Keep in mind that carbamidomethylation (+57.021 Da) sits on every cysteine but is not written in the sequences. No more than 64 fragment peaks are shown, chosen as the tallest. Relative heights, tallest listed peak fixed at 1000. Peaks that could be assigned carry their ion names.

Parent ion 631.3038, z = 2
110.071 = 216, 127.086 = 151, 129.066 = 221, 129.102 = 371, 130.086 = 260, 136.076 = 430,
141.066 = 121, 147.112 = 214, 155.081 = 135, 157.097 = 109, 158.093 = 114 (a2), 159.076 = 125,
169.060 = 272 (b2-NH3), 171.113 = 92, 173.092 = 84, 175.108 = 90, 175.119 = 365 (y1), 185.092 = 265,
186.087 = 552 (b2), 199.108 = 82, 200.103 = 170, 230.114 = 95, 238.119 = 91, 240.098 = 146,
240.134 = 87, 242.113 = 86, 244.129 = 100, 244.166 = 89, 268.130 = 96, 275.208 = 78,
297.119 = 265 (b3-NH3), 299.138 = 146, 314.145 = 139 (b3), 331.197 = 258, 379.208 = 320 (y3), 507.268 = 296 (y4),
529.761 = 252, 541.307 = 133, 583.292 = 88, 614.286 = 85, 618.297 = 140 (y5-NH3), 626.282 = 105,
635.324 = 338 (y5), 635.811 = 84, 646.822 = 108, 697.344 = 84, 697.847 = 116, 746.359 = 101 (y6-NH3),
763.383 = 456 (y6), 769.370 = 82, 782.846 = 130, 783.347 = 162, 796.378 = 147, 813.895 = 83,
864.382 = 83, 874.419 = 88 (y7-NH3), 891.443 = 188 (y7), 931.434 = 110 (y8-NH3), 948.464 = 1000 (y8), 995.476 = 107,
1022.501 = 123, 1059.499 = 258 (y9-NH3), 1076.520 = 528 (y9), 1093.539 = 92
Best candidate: GQQGQQQQGFR
Probability correct: 99%
Modifications: none | Chemical formula: C51H80N20O18 | Precursor error: -2.3 ppm | Explained intensity: 46% | Cleavages seen: 8 of 10 | Specificity: one end was not made by the enzyme

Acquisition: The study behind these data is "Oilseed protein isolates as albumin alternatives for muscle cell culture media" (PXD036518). Conditions of this sample: organism: Brassica napus; material: rapeseed protein isolate; extract: alkaline extraction, acid precipitation, soluble at pH 7.2, ultrafiltration 3 kDa. Peptides were generated by digestion with trypsin. For these measurements the instrument was Orbitrap Exploris 480 and fragmentation was done by HCD.